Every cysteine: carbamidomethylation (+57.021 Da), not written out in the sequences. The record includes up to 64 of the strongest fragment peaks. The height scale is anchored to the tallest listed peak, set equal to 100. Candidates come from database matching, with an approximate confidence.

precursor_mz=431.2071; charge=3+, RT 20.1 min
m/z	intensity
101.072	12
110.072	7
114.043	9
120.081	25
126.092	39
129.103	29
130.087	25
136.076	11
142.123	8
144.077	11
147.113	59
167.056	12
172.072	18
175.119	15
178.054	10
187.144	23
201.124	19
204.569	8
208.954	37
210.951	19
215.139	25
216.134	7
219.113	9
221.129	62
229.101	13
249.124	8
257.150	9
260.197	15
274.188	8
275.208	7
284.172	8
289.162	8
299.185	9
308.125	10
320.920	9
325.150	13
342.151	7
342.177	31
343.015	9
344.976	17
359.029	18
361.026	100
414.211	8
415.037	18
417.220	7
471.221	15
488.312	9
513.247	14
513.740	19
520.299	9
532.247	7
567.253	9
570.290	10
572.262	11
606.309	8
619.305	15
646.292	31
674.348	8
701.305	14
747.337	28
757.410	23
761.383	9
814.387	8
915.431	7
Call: TFQTLECQHK
Confidence: 99%
Not ruled out: none in contention
Modified residues: only the fixed ones; Precursor error: -2.5 ppm; Share of listed intensity explained: 29%; Backbone bonds with an ion: 7 of 9; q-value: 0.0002; Neutral mass: 1290.599 Da
Peak identities: a2 221.129 | y1 147.113 | y1-18 129.103 | y1-17 130.087 | F immonium 120.081 | y8-17^2 513.740 | y8-18^2 513.247 | y5 701.305 | Q immonium 101.072 | y4 572.262 | y2 284.172 | y6 814.387 | b2 249.124 | H immonium 110.072 | y7 915.431 | y5-18^2 342.151

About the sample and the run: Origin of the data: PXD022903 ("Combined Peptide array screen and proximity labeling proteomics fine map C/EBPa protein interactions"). The sample comes from Homo sapiens. Recorded for this sample: strain: NB4; material: cells; genotype: BirA* ligase only (control); extract: neutravidin pulldown of biotinylated proteins; method: BioID, label-free DDA, Q Exactive HF-X. Digestion: trypsin. The data were collected using HCD fragmentation.